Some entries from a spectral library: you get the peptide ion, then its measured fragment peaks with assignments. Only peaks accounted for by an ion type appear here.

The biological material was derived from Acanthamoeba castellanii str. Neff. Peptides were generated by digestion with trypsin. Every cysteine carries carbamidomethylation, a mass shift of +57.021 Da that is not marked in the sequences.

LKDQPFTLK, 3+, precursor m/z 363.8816
120.081 73 Imm-F
129.102 100 y1-H2O
130.086 39 y1-NH3
147.113 77 y1
242.187 9 b2
260.196 27 y2
303.185 21 y5 2+
328.166 9 internal PFT-H2O
339.202 5 b3-H2O
346.177 12 internal PFT
357.215 6 b3
361.244 51 y3
372.188 8 internal KDQ
468.244 13 b4-NH3
485.270 15 b4
488.773 9 y8 2+
490.301 14 y4-H2O
508.310 36 y4
605.361 21 y5
716.400 4 y6-NH3
Confidence in the match: very high, 99%